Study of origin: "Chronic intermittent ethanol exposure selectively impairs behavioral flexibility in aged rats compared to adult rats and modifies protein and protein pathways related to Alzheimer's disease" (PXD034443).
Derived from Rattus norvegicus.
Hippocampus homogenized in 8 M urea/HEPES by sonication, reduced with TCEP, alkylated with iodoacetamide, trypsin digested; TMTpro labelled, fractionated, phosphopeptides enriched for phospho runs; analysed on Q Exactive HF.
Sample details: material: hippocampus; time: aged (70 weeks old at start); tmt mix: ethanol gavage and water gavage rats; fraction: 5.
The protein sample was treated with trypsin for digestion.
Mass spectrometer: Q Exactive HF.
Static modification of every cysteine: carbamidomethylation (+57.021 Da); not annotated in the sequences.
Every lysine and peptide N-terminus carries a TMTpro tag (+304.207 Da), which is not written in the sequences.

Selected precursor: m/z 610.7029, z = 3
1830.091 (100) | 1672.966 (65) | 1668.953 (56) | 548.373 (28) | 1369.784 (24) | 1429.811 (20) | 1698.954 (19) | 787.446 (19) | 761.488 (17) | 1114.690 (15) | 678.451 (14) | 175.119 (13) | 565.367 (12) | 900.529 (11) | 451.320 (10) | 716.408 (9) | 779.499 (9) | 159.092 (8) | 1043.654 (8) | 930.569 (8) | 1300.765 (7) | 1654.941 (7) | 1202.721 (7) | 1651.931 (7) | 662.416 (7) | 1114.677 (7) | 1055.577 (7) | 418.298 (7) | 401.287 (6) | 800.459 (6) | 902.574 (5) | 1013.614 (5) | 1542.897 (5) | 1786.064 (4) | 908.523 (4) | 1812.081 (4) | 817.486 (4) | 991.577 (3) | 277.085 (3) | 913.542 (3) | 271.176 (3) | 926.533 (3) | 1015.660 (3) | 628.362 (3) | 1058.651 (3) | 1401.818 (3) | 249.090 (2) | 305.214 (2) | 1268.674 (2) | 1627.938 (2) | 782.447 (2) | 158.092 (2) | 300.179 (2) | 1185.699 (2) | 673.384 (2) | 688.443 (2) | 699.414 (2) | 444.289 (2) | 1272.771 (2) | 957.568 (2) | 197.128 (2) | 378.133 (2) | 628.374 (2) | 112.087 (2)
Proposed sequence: RPSATLIAWELLR
Certainty: 0.99
Mods: only the fixed ones | Formula: C78[13C]7H141N21[15N]2O21 | Theoretical neutral mass: 1829.0848 Da | Explained intensity: 48% | Cleavages seen: 10 of 12 | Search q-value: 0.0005 | Order not fixed by the main ion series: P2-S3, A4-T5
Annotation: 1830.091 = parent, 1369.784 = y12, 1429.811 = b10, 787.446 = y6, 1114.690 = b8, 175.119 = y1, 900.529 = y7, 716.408 = y5, 159.092 = imm W, 1043.654 = b7, 930.569 = b6, 1300.765 = b9, 401.287 = y3, 800.459 = b5-NH3, 902.574 = a6, 1013.614 = y8, 1542.897 = b11, 817.486 = b5, 913.542 = b6-NH3, 271.176 = y2-NH3, 1015.660 = a7, 628.362 = y11-NH3 2+, 1401.818 = a10, 305.214 = tag ion, 158.092 = y1-NH3, 1185.699 = y10, 699.414 = b4-NH3, 1272.771 = a9, 628.374 = b3-NH3, 112.087 = imm R-NH3